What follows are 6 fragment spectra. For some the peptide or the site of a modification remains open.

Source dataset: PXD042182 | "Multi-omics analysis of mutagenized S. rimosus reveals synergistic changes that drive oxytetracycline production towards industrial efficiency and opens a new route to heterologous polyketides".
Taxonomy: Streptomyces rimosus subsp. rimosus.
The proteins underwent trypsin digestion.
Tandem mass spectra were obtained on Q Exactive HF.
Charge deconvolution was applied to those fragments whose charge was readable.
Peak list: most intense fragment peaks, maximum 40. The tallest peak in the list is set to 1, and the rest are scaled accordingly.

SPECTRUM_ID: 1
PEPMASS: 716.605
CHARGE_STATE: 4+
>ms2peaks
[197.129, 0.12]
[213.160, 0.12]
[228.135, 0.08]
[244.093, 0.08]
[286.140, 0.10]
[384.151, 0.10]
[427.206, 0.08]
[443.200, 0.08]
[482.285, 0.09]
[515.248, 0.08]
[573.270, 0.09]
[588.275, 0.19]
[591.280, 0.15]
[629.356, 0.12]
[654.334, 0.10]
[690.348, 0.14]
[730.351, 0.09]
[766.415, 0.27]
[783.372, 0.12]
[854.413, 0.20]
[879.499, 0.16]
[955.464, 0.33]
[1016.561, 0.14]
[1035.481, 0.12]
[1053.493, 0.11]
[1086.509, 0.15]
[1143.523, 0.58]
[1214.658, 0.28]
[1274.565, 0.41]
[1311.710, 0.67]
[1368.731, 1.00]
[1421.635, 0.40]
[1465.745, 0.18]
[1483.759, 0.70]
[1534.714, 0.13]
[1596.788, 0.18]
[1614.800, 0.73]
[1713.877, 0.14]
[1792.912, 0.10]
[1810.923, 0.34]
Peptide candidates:
- VGEFSAVFDTPVMN(+0.98)GPPTHLHFHVAR | near certain
Peak assignments: 197.13 -> int. PV, 286.14 -> b3, 443.20 -> int. PVMN(+0.98), 482.29 -> y4, 573.27 -> b6-H2O, 591.28 -> b6, 629.36 -> y5, 690.35 -> b7, 766.42 -> y6, 879.50 -> y7, 1016.56 -> y8, 1035.48 -> b10-H2O, 1053.49 -> b10, 1214.66 -> y10, 1311.71 -> y11, 1368.73 -> y12, 1465.75 -> y13-H2O, 1483.76 -> y13, 1596.79 -> y14-H2O, 1614.80 -> y14, 1713.88 -> y15, 1792.91 -> y16-H2O, 1810.92 -> y16

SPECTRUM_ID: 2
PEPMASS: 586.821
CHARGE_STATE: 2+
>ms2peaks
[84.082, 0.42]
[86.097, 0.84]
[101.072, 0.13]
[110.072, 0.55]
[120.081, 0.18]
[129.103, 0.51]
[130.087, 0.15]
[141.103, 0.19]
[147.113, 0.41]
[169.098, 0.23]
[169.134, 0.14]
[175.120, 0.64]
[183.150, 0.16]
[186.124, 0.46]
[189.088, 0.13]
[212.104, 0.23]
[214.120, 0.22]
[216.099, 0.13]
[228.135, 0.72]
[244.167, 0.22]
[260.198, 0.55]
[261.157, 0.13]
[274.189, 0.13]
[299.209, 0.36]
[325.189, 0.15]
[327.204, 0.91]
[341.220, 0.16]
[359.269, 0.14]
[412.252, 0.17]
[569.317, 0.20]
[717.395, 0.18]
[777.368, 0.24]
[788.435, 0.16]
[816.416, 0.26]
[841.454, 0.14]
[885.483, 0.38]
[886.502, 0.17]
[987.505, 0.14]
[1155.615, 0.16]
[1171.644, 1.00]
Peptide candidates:
- TSVPAYAAPAPK | very likely
Peak assignments: 84.08 -> immonium K-NH3, 129.10 -> y1-H2O, 130.09 -> y1-NH3, 147.11 -> y1, 189.09 -> b2, 244.17 -> y2, 412.25 -> y4, 717.40 -> y7, 788.44 -> y8, 885.48 -> y9

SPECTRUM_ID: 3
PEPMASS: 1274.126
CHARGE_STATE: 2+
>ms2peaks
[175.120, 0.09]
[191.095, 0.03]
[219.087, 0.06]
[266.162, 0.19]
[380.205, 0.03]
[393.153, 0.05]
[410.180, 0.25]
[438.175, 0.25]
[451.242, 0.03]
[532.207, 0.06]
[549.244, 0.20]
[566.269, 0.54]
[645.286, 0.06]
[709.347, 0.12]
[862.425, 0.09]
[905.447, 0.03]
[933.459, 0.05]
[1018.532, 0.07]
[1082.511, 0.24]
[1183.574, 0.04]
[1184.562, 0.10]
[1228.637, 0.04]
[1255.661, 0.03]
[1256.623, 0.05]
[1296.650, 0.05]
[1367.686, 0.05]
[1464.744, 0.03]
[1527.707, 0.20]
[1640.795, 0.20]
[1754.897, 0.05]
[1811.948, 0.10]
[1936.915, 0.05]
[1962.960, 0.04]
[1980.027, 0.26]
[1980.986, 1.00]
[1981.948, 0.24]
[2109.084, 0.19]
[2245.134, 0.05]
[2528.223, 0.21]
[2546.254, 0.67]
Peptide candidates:
- DANHKPELIC(+57.02)ALTPFEGLC(+57.02)GFR via the M+2 peak | near certain
Peak assignments: 175.12 -> y1, 380.21 -> int. NHK, 410.18 -> a4, 438.18 -> b4, 451.24 -> int. ANHK, 549.24 -> b5-NH3, 566.27 -> b5, 709.35 -> y6, 905.45 -> b8, 933.46 -> y16-NH3++, 1018.53 -> b9, 1082.51 -> y9, 1296.65 -> y11, 1367.69 -> y12, 1527.71 -> y13, 1640.80 -> y14, 1962.96 -> y17-NH3, 2245.13 -> y19

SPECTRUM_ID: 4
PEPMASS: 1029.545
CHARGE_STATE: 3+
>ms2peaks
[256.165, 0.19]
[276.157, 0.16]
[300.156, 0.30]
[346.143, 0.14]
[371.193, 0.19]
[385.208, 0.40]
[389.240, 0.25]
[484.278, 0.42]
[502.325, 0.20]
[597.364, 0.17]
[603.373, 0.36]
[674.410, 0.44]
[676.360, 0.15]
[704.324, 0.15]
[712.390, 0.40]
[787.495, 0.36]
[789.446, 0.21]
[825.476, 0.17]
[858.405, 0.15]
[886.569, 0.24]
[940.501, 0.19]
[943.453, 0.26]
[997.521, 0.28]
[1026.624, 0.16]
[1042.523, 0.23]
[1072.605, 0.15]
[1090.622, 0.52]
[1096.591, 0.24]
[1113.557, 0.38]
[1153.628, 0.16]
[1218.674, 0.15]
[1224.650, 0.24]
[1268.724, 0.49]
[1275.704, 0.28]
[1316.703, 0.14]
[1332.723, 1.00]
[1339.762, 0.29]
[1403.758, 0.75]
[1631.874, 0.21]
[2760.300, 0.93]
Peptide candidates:
- AIAEVLDLDGVGAMVDIAGGQGM(+15.99)VLATLLEK via the M+1 peak | near certain
Peak assignments: 256.17 -> b3, 276.16 -> y2, 300.16 -> int. AEV, 346.14 -> int. MVD, 385.21 -> b4, 389.24 -> y3, 484.28 -> b5, 502.33 -> y4, 597.36 -> b6, 603.37 -> y5, 674.41 -> y6, 712.39 -> b7, 787.50 -> y7, 825.48 -> b8, 886.57 -> y8, 940.50 -> b9, 997.52 -> b10, 1026.62 -> y10-CH4SO, 1072.61 -> y10-H2O, 1090.62 -> y10, 1096.59 -> b11, 1218.67 -> y11, 1224.65 -> b13, 1268.72 -> y13-CH4SO, 1275.70 -> y12, 1332.72 -> y13, 1339.76 -> y14-CH4SO, 1403.76 -> y14, 1631.87 -> y16

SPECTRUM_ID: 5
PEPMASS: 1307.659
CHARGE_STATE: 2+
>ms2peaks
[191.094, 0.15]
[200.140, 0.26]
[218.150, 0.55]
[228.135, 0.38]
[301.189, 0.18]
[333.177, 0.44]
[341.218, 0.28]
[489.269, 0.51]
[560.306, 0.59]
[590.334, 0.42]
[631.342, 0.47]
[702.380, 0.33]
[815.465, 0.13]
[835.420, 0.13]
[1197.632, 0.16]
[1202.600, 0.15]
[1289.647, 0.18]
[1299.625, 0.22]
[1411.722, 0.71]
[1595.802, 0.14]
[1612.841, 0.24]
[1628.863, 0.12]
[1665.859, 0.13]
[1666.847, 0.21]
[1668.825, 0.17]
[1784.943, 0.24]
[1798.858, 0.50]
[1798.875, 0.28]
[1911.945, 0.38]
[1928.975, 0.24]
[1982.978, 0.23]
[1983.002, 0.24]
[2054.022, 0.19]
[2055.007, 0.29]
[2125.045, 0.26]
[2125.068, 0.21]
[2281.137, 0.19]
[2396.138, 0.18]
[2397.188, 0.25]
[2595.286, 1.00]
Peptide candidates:
- NLLAGTDQIRDVDEEELAAAGVDAK via the M+1 peak | near certain
Peak assignments: 200.14 -> a2, 218.15 -> y2, 228.14 -> b2, 333.18 -> y3, 341.22 -> b3, 489.27 -> y5, 560.31 -> y6, 631.34 -> y7, 702.38 -> y8, 815.47 -> y9, 835.42 -> b15++, 1197.63 -> b11, 1202.60 -> y12, 1299.63 -> y13-H2O, 1411.72 -> b13, 1798.86 -> b16, 1911.95 -> b17, 1928.98 -> y18, 1982.98 -> b18, 2054.02 -> b19, 2125.05 -> b20, 2281.14 -> b22, 2396.14 -> b23

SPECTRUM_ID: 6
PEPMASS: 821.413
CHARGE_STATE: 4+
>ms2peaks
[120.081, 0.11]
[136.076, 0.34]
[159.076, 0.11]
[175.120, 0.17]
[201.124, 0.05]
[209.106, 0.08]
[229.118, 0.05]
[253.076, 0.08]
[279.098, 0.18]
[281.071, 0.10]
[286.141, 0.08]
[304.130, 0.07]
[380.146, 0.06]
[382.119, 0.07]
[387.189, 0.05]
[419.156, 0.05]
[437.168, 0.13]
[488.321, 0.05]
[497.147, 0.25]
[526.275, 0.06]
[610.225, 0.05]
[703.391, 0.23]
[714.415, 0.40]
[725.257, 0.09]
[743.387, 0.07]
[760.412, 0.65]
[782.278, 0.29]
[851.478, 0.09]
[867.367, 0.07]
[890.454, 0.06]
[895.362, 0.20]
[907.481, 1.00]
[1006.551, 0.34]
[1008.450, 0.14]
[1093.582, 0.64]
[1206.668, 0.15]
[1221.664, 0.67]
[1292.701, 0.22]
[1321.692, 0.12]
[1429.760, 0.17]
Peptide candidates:
- C(+39.99)HTDLDGLLATGLDAAFVHAPTTAHPEIVTR | likely
Peak assignments: 120.08 -> immonium F, 159.08 -> int. TG, 175.12 -> y1, 201.12 -> int. VT, 209.11 -> int. HA, 229.12 -> int. DL, 253.08 -> a2, 281.07 -> b2, 286.14 -> int. LDG, 382.12 -> b3, 387.19 -> int. TGLD, 488.32 -> y4, 497.15 -> b4, 610.23 -> b5, 714.42 -> y6, 725.26 -> b6, 782.28 -> b7, 851.48 -> y7, 867.37 -> a8, 895.36 -> b8, 1008.45 -> b9, 1093.58 -> y21-H2O++, 1221.66 -> y11, 1292.70 -> y12, 1429.76 -> y13